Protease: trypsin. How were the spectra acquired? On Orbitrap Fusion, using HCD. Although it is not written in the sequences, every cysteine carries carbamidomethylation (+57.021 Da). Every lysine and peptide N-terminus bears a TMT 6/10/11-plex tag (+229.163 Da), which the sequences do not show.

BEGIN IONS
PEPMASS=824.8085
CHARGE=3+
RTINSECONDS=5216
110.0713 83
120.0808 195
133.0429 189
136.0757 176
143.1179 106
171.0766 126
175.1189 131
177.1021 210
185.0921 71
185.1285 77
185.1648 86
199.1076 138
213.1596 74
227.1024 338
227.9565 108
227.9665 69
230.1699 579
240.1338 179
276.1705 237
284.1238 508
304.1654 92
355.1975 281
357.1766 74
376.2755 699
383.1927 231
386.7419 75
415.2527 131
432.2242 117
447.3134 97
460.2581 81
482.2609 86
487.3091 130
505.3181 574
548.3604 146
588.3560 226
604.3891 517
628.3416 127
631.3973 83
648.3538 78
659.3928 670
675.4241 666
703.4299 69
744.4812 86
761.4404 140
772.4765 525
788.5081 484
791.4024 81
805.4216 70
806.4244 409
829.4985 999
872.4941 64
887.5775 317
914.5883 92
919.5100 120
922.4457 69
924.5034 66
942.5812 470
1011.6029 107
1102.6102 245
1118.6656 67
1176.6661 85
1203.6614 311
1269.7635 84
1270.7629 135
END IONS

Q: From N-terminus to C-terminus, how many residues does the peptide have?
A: It has 20 residues.

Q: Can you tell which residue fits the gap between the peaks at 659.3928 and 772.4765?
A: Gap: 113.0837 | Match: leucine or isoleucine (L/I) | Residue mass: 113.0841

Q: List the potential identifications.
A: LGSTAIGICTPEGVVLAVEK [0.99]

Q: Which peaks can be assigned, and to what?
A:
376.2755,y1
505.3181,y2
604.3891,y3
675.4241,y4
788.5081,y5
887.5775,y6
1269.7635,y10
487.3091,b3
588.3560,b4
659.3928,b5
772.4765,b6
829.4985,b7
942.5812,b8
1102.6102,b9
1203.6614,b10
631.3973,a5
744.4812,a6
914.5883,a8
185.1285,internal AI
185.1648,internal VL-CO
199.1076,internal TP
213.1596,internal VL
227.1024,internal PE
284.1238,internal PEG
383.1927,internal PEGV
482.2609,internal PEGVV
133.0429,C(cam) immonium
230.1699,tag ion

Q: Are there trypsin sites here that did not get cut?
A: Zero missed sites.

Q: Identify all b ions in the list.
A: b3, b4, b5, b6, b7, b8, b9 and b10.

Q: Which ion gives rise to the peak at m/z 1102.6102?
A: The ion observed at m/z 1102.6102 is b9. It represents the first 9 residues (LGSTAIGIC), charge 1+.

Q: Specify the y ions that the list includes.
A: y1, y2, y3, y4, y5, y6 and y10.